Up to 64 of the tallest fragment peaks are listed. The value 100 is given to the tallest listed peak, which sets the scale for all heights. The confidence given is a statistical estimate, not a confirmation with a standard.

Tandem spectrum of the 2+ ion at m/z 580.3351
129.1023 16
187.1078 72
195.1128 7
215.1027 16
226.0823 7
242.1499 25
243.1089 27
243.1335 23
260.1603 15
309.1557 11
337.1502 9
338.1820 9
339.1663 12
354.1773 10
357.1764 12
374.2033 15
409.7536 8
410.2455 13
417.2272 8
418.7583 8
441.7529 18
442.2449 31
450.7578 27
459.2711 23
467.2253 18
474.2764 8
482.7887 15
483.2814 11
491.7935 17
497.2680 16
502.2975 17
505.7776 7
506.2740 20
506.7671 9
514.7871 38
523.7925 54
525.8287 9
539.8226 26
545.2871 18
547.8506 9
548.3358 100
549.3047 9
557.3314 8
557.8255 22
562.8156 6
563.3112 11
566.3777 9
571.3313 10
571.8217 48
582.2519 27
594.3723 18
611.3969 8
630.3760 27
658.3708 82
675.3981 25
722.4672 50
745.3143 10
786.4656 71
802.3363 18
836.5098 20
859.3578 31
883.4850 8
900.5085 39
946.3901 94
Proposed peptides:
* RLM(ox)QIKNQI (secure, 99%)
Molecular formula: C49H90N16O14S; Calculated mass: 1158.6543 Da; Error: +1.1 ppm; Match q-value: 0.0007; Protein: ATPase GET3 (GET3, O43681)
Peak assignments: y2-H2O (242.1499); y2-NH3 (243.1335); y2 (260.1603); y3-NH3 (357.1764); y3 (374.2033); b3 (417.2272); b7-H2O++ (441.7529); b7-NH3++ (442.2449); b7++ (450.7578); y4 (502.2975); b8-H2O++ (505.7776); b8-NH3++ (506.2740); b8++ (514.7871); b4 (545.2871); precursor-CH4SO++ (548.3358); precursor-H2O++ (571.3313); precursor-NH3++ (571.8217); b5-CH4SO (594.3723); a5 (630.3760); b5 (658.3708); b6-CH4SO (722.4672); b6 (786.4656); b7-CH4SO (836.5098); b7-NH3 (883.4850); b7 (900.5085)

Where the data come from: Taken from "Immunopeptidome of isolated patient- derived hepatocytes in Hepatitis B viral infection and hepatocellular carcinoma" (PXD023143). Sampled organism(s): Homo sapiens. Protease: none. The mass spectrometer used was Orbitrap Fusion Lumos, with HCD as the fragmentation method.